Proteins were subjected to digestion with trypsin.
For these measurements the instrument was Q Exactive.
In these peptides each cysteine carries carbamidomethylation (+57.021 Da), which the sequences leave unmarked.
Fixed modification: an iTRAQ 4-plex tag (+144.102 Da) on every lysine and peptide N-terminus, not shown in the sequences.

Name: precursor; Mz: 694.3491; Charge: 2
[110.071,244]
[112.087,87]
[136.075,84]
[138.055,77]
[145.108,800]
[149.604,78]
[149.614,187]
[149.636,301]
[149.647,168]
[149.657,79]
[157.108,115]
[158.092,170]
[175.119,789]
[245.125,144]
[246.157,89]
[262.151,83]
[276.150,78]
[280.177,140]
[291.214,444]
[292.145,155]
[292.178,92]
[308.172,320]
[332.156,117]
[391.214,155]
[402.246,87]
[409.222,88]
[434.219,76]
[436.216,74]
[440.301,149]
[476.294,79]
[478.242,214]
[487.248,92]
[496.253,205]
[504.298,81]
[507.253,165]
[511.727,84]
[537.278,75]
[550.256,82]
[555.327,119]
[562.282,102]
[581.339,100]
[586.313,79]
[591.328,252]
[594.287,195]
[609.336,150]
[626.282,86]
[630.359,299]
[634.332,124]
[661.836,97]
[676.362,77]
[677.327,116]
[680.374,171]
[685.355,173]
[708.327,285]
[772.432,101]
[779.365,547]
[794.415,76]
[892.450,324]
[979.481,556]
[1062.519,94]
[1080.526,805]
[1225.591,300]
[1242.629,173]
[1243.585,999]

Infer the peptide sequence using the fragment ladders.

The precursor has m/z 694.3491 and charge 2+, which gives a neutral mass of 1386.684 Da.

y fragments, read from the C-terminus, starting with one water and one proton (19.018):
y1 175.119: +156.101 = R
y2 262.151: +87.032 = S
y4 436.216: +174.065 = a mass that would fit S + S
y5 507.253: +71.037 = A
y6 594.287: +87.034 = S
y7 708.327: +114.040 = N
y8 779.365: +71.038 = A
y9 892.450: +113.085 = L/I
y10 979.481: +87.031 = S
y11 1080.526: +101.045 = T
The whole peptide (MH+) lies 307.16 above the last y ion, matching Y with the terminal +144.10

Reading from the N-terminal end, the b series starts at a proton (1.007):
b1 308.172: +307.165 = Y with the terminal +144.10
b2 409.222: +101.050 = T
b3 496.253: +87.031 = S
b4 609.336: +113.083 = L/I
b5 680.374: +71.038 = A
b6 794.415: +114.041 = N

That gives YTSLANSA[gap 174.065]SR; these steps do not settle the rest. L is written for L/I.

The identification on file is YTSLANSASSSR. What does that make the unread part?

- SS: calculated 174.064, observed 174.065
Calculated mass 1386.686 Da; observed 1386.684 Da.

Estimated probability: 99%
Labelled peaks: {"112.09": "immonium R-17", "136.08": "immonium Y", "145.11": "whole tag", "157.11": "y1-18", "158.09": "y1-17", "175.12": "y1", "245.13": "y2-17", "262.15": "y2", "280.18": "a1", "308.17": "b1", "332.16": "y3-17", "391.21": "b2-18", "409.22": "b2", "436.22": "y4", "478.24": "b3-18", "496.25": "b3", "507.25": "y5", "581.34": "a4", "591.33": "b4-18", "594.29": "y6", "609.34": "b4", "680.37": "b5", "708.33": "y7", "779.37": "y8", "794.42": "b6", "892.45": "y9", "979.48": "y10", "1062.52": "y11-18", "1080.53": "y11"}